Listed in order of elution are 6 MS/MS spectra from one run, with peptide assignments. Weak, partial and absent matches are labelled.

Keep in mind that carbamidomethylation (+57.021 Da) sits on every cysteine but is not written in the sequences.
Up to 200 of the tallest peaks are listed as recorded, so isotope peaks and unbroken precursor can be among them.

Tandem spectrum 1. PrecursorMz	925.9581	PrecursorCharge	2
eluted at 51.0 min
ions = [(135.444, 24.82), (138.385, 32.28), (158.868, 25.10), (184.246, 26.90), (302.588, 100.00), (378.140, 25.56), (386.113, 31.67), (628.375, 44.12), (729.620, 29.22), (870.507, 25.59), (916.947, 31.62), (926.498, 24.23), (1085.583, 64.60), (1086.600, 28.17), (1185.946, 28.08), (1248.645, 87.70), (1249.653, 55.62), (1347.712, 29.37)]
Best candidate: QNCTVYSQELPLATAR (confidence 90%)
Peak assignments: b3-NH3 (386.11) | y6 (628.38) | precursor-H2O(2+) (916.95) | y10 (1085.58) | y11 (1248.65) | y11 isotope (1249.65) | y12 (1347.71)

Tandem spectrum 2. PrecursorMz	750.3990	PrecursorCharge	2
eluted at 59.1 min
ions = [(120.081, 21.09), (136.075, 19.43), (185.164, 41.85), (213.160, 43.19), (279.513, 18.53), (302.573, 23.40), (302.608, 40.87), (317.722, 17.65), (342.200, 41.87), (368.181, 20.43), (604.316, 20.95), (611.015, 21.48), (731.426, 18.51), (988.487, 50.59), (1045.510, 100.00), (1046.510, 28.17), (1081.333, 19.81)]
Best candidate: IVEIGPADTLGGMAR (confidence 90%)
Peak assignments: a2 (185.16) | b2 (213.16) | b3 (342.20) | y6 (604.32) | y10 (988.49) | y11 (1045.51) | y11 isotope (1046.51)

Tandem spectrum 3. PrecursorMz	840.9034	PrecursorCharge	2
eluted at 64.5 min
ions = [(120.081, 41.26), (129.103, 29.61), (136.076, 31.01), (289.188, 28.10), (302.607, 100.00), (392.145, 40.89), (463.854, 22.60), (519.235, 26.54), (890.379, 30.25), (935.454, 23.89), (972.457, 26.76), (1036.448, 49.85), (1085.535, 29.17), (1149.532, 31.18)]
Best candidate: LSTTEIEQM[Oxidation]IDDAAK (confidence 90%)
Peak assignments: y1-H2O (129.10) | y3 (289.19) | y5 (519.24) | y8-NH3 (890.38) | y9-CH4SO (972.46) | y9 (1036.45) | y10 (1149.53)

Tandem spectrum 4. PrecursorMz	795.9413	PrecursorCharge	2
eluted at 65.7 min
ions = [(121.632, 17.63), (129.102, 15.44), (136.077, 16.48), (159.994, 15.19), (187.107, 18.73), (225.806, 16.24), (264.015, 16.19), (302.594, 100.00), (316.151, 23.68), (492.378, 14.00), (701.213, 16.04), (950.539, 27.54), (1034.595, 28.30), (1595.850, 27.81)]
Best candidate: SVELQPSLVQSYIK (confidence 60%)
Peak assignments: y1-H2O (129.10) | imm Y (136.08) | b2 (187.11) | b3 (316.15) | y9 (1034.60)

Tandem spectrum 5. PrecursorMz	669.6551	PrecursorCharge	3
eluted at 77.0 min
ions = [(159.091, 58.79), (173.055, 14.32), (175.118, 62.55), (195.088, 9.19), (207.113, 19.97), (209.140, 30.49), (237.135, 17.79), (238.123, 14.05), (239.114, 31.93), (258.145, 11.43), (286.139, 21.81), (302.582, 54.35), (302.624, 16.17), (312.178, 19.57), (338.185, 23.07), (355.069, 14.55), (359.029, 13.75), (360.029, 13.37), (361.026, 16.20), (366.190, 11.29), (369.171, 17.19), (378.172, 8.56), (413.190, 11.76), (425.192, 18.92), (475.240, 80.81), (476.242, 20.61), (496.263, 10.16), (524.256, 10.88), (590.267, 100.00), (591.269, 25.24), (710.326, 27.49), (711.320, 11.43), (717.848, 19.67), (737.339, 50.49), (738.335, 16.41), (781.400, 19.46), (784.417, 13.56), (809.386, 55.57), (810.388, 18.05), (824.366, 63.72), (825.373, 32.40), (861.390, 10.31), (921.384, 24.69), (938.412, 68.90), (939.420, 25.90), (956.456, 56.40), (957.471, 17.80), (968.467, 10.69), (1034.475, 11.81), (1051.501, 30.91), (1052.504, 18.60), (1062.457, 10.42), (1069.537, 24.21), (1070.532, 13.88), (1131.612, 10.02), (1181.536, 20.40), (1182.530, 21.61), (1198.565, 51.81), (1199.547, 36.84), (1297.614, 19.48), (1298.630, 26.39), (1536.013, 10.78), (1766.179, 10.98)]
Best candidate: DGLWTHVFLNSFDYHR (confidence 99%)
Peak assignments: imm W (159.09) | b2 (173.06) | y1 (175.12) | int(HV-CO) (209.14) | int(HV) (237.14) | y3(2+) (238.12) | int(TH) (239.11) | a3 (258.15) | b3 (286.14) | y2 (312.18) | y5(2+) (369.17) | int(WTH) (425.19) | y3 (475.24) | y3 isotope (476.24) | y4 (590.27) | y4 isotope (591.27) | b6 (710.33) | y11(2+) (717.85) | y5 (737.34) | a7 (781.40) | b7 (809.39) | b7 isotope (810.39) | y6 (824.37) | y6 isotope (825.37) | y7-NH3 (921.38) | y7 (938.41) | y7 isotope (939.42) | b8 (956.46) | y8-NH3 (1034.48) | y8 (1051.50) | y8 isotope (1052.50) | b9 (1069.54) | b9 isotope (1070.53) | y9-NH3 (1181.54) | y9-NH3 isotope (1182.53) | y9 (1198.57) | y10 (1297.61)

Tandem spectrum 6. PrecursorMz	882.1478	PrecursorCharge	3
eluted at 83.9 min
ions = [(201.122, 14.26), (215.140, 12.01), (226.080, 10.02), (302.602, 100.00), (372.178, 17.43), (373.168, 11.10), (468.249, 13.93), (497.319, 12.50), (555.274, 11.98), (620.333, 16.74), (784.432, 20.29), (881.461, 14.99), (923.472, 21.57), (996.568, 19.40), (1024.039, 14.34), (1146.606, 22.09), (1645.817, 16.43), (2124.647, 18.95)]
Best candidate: SDGLLISLSLSGDLNYLVEGTPKPR (confidence 60%)
Peak assignments: b4 (373.17) | b5-H2O (468.25) | y4 (497.32) | y7 (784.43) | y17(2+) (923.47) | y9 (996.57) | y15 (1645.82)

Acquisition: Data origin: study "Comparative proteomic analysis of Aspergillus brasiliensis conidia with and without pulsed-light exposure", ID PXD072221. The analysed material came from Aspergillus brasiliensis CBS 101740. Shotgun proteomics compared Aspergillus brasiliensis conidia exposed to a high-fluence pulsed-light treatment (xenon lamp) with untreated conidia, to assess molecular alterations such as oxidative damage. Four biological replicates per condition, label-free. Proteins briefly migrated in SDS-PAGE, excised as a single band, cysteines alkylated, trypsin digested; label-free LC-MS/MS on a Q Exactive HF. The peptides come from proteins digested with trypsin. Which instrument? Q Exactive HF.